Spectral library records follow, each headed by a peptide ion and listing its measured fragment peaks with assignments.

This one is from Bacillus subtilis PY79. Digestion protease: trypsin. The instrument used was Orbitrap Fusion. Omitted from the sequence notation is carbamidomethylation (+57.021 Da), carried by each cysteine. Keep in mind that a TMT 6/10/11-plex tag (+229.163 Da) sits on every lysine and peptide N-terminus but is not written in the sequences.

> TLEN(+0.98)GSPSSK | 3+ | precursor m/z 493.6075
> 110.071 0.51
> 136.076 0.33
> 157.097 0.12
> 175.119 0.15
> 176.160 0.12
> 183.113 0.16
> 230.170 0.70 = tag ion
> 248.070 0.28
> 248.181 0.20
> 257.268 0.85
> 259.262 0.99
> 259.274 0.84
> 331.218 0.33 = b1+
> 376.276 0.87 = y1+
> 433.298 0.10
> 444.303 0.36 = b2+
> 446.246 0.27
> 463.309 0.58 = y2+
> 489.361 0.39
> 508.288 0.09
> 532.330 0.10 = y3-H2O+
> 545.351 0.12 = a3+
> 550.341 1.00 = y3+
> 560.326 0.16
> 573.346 0.55 = b3+
> 636.348 0.09
> 647.394 0.52 = y4+
> 652.425 0.31
> 688.373 0.37 = b4+
> 689.332 0.40
> 717.400 0.12 = y5-NH3+
> 733.401 0.20
> 745.395 0.42 = b5+
> 780.385 0.24
> 798.394 0.20
> 804.433 0.34 = a6+
> 814.417 0.14 = b6-H2O+
> 826.395 0.20
> 832.427 0.20 = b6+
> 865.462 0.09
ID confidence: firm

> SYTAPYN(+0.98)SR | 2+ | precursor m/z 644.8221
> 158.092 0.06 = y1-NH3+
> 175.119 0.12 = y1+
> 176.160 0.03
> 188.160 0.03
> 230.170 0.19 = tag ion
> 233.128 0.03
> 244.140 0.04 = y2-H2O+
> 245.124 0.08 = y2-NH3+
> 259.264 0.60
> 262.151 1.00 = y2+
> 289.208 0.04 = a1+
> 317.202 0.12 = b1+
> 331.173 0.03
> 360.152 0.05 = y3-NH3+
> 376.151 0.05 = int(PYN(+0.98))
> 376.276 0.06
> 377.178 0.06 = y3+
> 447.313 0.07
> 452.271 0.07 = a2+
> 462.256 0.02 = b2-H2O+
> 480.266 0.13 = b2+
> 537.287 0.05
> 546.382 0.02
> 553.319 0.07 = a3+
> 563.304 0.05 = b3-H2O+
> 580.329 0.02
> 581.314 0.29 = b3+
> 608.325 0.03
> 620.269 0.03 = y5-NH3+
> 624.357 0.09 = a4+
> 634.341 0.06 = b4-H2O+
> 637.296 0.03 = y5+
> 652.352 0.28 = b4+
> 884.473 0.04 = a6+
> 912.469 0.03 = b6+
> 930.480 0.02
> 1027.495 0.13 = b7+
> 1059.477 0.03
> 1113.494 0.03
> 1130.508 0.18
ID confidence: firm

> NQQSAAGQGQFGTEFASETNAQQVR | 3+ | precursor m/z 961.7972
> 101.071 0.06 = imm Q
> 120.081 0.14 = imm F
> 175.119 0.13 = y1+
> 186.087 0.13 = int(GQ)
> 230.170 0.23 = tag ion
> 231.113 0.08
> 259.268 0.85
> 271.141 0.06
> 274.188 0.08 = y2+
> 335.180 0.13
> 370.699 0.10
> 376.276 0.25
> 402.246 0.06 = y3+
> 472.273 0.10 = b2+
> 485.211 0.06
> 562.356 0.12
> 563.359 0.27
> 600.331 0.29 = b3+
> 669.351 0.09 = b4-H2O+
> 687.364 0.35 = b4+
> 692.401 0.10
> 730.404 0.12 = a5+
> 740.389 0.07 = b5-H2O+
> 758.401 0.45 = b5+
> 816.435 0.23 = y7+
> 819.453 0.06
> 820.461 0.19
> 829.438 0.45 = b6+
> 886.458 0.24 = b7+
> 903.485 0.09
> 919.530 0.64
> 945.506 1.00
> 946.480 0.06
> 1014.515 0.29 = b8+
> 1032.510 0.45 = y9+
> 1071.540 0.15 = b9+
> 1103.547 0.28 = y10+
> 1199.602 0.10 = b10+
> 1250.617 0.19 = y11+
> 1985.381 0.06
ID confidence: firm